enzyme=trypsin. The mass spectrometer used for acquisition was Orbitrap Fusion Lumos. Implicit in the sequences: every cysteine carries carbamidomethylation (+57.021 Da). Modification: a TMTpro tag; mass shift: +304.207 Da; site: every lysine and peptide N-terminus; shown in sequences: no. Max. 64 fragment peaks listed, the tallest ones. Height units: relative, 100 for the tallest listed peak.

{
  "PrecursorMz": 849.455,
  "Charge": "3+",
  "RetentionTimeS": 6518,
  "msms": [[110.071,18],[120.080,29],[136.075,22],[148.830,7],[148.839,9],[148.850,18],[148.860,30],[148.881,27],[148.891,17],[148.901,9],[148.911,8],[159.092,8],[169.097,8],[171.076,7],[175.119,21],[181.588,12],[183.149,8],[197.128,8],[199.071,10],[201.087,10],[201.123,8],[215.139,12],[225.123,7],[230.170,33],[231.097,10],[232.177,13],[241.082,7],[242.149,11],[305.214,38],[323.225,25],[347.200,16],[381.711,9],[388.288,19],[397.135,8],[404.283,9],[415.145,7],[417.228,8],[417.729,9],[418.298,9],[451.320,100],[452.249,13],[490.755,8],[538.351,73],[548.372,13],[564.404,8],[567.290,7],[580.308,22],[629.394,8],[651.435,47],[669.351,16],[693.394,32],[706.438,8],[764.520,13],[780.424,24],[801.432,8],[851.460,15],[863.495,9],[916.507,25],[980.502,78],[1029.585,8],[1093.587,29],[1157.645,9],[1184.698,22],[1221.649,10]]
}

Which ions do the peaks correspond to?
305.214: cleaved tag; 451.320: y1+; 452.249: b1+; 538.351: y2+; 580.308: b2+; 629.394: b3-CH4SO+; 651.435: y3+; 693.394: b3+; 764.520: y4+; 780.424: b4+; 851.460: b5+; 916.507: b6-CH4SO+; 980.502: b6+; 1029.585: b7-CH4SO+; 1093.587: b7+; 1157.645: b8-CH4SO+; 1221.649: b8+

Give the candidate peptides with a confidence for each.
M(ox)QLSAELQSDTEEILSK, probability 99%

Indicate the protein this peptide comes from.
U5 small nuclear ribonucleoprotein 200 kDa helicase (Snrnp200, Q6P4T2), residues 1902 to 1918.

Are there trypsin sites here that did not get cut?
None present.

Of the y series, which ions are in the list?
y1, y2, y3 and y4.

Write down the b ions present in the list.
b1, b2, b3, b4, b5, b6, b7 and b8.